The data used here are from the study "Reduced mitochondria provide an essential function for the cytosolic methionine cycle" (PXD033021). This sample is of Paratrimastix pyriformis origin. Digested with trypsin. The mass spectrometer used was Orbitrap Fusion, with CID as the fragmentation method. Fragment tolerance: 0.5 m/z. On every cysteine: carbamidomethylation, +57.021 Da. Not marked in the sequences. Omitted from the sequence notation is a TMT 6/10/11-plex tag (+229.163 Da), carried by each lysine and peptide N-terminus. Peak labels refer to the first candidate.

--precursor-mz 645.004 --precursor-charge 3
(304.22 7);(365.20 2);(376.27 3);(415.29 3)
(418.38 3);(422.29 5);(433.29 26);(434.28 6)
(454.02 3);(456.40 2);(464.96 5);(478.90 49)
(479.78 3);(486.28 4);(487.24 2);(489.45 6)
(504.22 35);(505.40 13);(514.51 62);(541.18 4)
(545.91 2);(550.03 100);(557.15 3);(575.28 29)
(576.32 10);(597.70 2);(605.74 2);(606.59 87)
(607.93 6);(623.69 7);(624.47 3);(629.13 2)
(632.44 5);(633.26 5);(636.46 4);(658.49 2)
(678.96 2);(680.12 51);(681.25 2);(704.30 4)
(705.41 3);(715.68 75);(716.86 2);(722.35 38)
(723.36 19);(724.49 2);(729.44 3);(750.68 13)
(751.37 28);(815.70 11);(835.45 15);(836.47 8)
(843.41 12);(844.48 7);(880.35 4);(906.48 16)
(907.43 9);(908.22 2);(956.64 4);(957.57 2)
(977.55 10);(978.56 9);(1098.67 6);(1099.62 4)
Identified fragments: {"304.22": "y2 +ER", "433.29": "y3 +E", "504.22": "y4 +A", "575.28": "y5 +A", "722.35": "y6 +F", "835.45": "y7 +I", "906.48": "y8 +A", "977.55": "y9 +A", "489.45": "y9^2", "545.91": "y10^2 +I", "729.44": "b5", "843.41": "b6 +N", "956.64": "b7 +I", "478.90": "b7^2", "514.51": "b8^2 +A", "1098.67": "b9 +A", "550.03": "b9^2", "606.59": "b10^2 +I", "680.12": "b11^2 +F", "715.68": "b12^2 +A", "751.37": "b13^2 +A", "815.70": "b14^2 +E", "415.29": "y3-H2O", "704.30": "y6-H2O", "434.28": "y3+i", "505.40": "y4+i", "576.32": "y5+i", "723.36": "y6+i", "836.47": "y7+i", "844.48": "b6+i", "907.43": "y8+i", "957.57": "b7+i", "1099.62": "b9+i"}
Assignment: QQDGANIAAIFAAEER (99%)
Mods: only the fixed ones
Elemental formula: C80[13C]4H134N23[15N]O28
Calculated monoisotopic mass: 1931.9904 Da
Explained intensity: 86%
Backbone bonds with an ion: 10 of 15
Protein match: Profilin (PAPYR_7063, A0ABQ8UHU8)
Protein positions: 39-54
Neutral mass: 1931.990 Da
Order not shown by the fragments: Q1-A5, E15-R16